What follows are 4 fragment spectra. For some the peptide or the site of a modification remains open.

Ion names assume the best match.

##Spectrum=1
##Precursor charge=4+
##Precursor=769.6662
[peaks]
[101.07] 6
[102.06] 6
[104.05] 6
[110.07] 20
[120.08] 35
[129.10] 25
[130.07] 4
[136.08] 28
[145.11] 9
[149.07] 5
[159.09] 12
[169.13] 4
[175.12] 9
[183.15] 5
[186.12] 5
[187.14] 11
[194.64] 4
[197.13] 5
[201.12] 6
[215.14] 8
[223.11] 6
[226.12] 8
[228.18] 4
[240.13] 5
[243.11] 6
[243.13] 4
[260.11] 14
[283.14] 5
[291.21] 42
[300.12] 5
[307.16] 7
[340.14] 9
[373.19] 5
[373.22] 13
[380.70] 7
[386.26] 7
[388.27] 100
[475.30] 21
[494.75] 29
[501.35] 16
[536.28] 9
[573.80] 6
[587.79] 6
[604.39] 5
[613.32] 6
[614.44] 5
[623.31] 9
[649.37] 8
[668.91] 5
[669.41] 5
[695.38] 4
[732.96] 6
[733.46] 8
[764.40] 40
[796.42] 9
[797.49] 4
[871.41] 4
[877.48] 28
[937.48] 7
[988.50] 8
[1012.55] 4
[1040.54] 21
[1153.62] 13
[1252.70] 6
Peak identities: 291.21 is y1, 388.27 is y2, 194.64 is y2^2+, 501.35 is y3, 614.44 is y4, 373.22 is b2, 536.28 is b3, 649.37 is b4, 764.40 is b5, 877.48 is b6, 1040.54 is b7, 1153.62 is b8, 1252.70 is b9, 695.38 is b10^2+, 796.42 is b11^2+, 937.48 is b14^2+, 186.12 is y2-NH3^2+, 1012.55 is a7, 226.12 is internal-PQ, 243.11 is internal-AGN, 283.14 is internal-PQG, 340.14 is internal-HW(+15.99), 101.07 is imm Q, 110.07 is imm H, 120.08 is imm F, 136.08 is imm Y, 159.09 is imm W, 145.11 is intact tag
Proposed sequence: (+144.10)-LDYLDLYLVHW(+15.99)PQGFQAGNALLPK(+144.10)
ID confidence: fair
Competing matches: (+144.10)-LDYLDLYLVHWP(+15.99)QGFQAGNALLPK(+144.10) - speculative
Same sequence; the site is what is uncertain.

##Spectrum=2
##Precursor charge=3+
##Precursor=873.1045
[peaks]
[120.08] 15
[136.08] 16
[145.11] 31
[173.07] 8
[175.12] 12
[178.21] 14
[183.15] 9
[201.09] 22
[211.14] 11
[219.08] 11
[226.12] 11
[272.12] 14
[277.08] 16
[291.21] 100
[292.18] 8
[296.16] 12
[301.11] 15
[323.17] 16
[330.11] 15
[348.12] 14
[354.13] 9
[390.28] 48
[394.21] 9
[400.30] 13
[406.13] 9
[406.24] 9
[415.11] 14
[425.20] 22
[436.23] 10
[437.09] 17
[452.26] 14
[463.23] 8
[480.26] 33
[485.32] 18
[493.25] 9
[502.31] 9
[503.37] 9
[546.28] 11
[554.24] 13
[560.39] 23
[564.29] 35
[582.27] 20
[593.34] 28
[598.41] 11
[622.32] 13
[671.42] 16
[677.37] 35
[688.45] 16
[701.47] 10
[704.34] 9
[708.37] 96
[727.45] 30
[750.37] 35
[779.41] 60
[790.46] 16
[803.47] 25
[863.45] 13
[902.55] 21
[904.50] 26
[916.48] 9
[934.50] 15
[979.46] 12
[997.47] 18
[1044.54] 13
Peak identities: 291.21 is y1, 390.28 is y2, 503.37 is y3, 560.39 is y4, 688.45 is y5, 803.47 is y6, 902.55 is y7, 480.26 is b3, 593.34 is b4, 708.37 is b5, 779.41 is b6, 997.47 is b7, 671.42 is y5-NH3, 979.46 is b7-H2O, 452.26 is a3, 201.09 is internal-EA, 219.08 is internal-AM(+15.99), 277.08 is internal-M(+15.99)E, 301.11 is internal-DQG, 330.11 is internal-W(+31.99)E-H2O, 348.12 is internal-W(+31.99)E, 406.13 is internal-M(+15.99)EE, 120.08 is imm F, 145.11 is intact tag
Proposed sequence: (+144.10)-STFLDAW(+31.99)EAM(+15.99)EELVDQGLVK(+144.10)
ID confidence: good
Formula: C110[13C]6H181N25[15N]2O39S | Cleavages seen: 12 of 19 | Residues whose order the peaks leave open: S1-F3, E8-L13

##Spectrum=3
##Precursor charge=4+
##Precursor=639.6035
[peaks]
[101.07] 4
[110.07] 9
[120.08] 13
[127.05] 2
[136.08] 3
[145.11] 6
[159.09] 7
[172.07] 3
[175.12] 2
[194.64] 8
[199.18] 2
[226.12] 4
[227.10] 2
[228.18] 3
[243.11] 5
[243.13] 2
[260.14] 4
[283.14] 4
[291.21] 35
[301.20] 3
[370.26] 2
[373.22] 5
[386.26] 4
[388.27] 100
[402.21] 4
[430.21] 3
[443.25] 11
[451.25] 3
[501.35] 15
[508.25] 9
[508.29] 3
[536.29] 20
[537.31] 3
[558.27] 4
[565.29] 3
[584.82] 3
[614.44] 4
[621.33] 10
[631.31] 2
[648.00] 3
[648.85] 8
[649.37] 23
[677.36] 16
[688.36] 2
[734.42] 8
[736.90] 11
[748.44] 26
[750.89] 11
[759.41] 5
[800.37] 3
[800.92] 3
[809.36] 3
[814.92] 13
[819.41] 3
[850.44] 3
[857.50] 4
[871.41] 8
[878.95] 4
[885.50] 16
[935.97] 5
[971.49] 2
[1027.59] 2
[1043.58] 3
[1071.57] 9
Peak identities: 291.21 is y1, 388.27 is y2, 194.64 is y2^2+, 501.35 is y3, 614.44 is y4, 260.14 is b1, 373.22 is b2, 536.29 is b3, 649.37 is b4, 748.44 is b5, 885.50 is b6, 443.25 is b6^2+, 1071.57 is b7, 584.82 is b8^2+, 648.85 is b9^2+, 677.36 is b10^2+, 750.89 is b11^2+, 814.92 is b12^2+, 850.44 is b13^2+, 878.95 is b14^2+, 935.97 is b15^2+, 971.49 is b16^2+, 370.26 is y2-H2O, 508.29 is a3, 857.50 is a6, 1043.58 is a7, 172.07 is internal-GN, 226.12 is internal-PQ, 243.11 is internal-AGN, 283.14 is internal-PQG, 430.21 is internal-PQGF, 558.27 is internal-PQGFQ, 101.07 is imm Q, 110.07 is imm H, 120.08 is imm F, 136.08 is imm Y, 159.09 is imm W, 145.11 is intact tag
Proposed sequence: (+144.10)-DLYLVHWPQGFQAGNALLPK(+144.10)
ID confidence: firm
Formula: C116[13C]6H183N29[15N]2O29 | Cleavages seen: 19 of 19 | Peptide ends: one end was not made by the enzyme | Residues whose order the peaks leave open: none

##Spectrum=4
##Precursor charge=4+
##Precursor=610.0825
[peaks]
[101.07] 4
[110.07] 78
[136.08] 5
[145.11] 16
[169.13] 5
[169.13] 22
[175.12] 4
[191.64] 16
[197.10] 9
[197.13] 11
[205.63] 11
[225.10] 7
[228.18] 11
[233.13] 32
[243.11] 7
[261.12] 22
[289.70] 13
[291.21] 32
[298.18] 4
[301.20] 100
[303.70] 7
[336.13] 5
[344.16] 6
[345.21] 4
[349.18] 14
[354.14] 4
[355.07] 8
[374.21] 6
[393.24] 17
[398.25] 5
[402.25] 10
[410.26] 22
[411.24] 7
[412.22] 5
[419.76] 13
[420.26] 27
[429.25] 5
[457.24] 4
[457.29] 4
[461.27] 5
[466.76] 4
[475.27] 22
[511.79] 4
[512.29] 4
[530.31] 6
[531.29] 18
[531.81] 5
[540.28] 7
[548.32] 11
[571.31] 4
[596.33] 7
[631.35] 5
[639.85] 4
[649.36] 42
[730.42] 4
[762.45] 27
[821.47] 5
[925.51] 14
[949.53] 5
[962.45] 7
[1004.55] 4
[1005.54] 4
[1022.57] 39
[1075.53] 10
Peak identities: 291.21 is y1, 420.26 is y2, 548.32 is y3, 649.36 is y4, 762.45 is y5, 925.51 is y6, 1022.57 is y7, 511.79 is y7^2+, 410.26 is b2, 205.63 is b2^2+, 303.70 is b4^2+, 821.47 is b6, 411.24 is b6^2+, 949.53 is b7, 475.27 is b7^2+, 531.81 is b8^2+, 596.33 is b9^2+, 639.85 is b10^2+, 402.25 is y2-H2O, 530.31 is y3-H2O, 531.29 is y3-NH3, 631.35 is y4-H2O, 1004.55 is y7-H2O, 1005.54 is y7-NH3, 571.31 is y8-H2O^2+, 393.24 is b2-NH3, 345.21 is b5-H2O^2+, 466.76 is b7-NH3^2+, 169.13 is internal-PV-CO, 197.10 is internal-SH-CO, 197.13 is internal-PV, 225.10 is internal-SH, 233.13 is internal-PY-CO, 243.11 is internal-NQ, 261.12 is internal-PY, 298.18 is internal-PVT, 336.13 is internal-ESH-H2O, 344.16 is internal-TNQ, 354.14 is internal-ESH, 374.21 is internal-PYL, 412.22 is internal-PVTN, 457.24 is internal-TNQI, 540.28 is internal-PVTNQ, 101.07 is imm Q, 110.07 is imm H, 136.08 is imm Y, 145.11 is intact tag, 512.29 is y7^2+ M+1
Proposed sequence: HK(+144.10)PVTNQIESHPYLTQEK(+144.10)
ID confidence: firm
Formula: C103[13C]6H173N29[15N]2O32 | Cleavages seen: 14 of 17 | Residues whose order the peaks leave open: H1-K2, P3-V4, T5-N6

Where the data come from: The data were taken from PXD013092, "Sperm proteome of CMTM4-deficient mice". organism=Mus musculus. Recorded for this sample: material: sperm; itraq mix: Cmtm4 knockout and wild type. Digestion was done with trypsin. Note that the instrument was Q Exactive.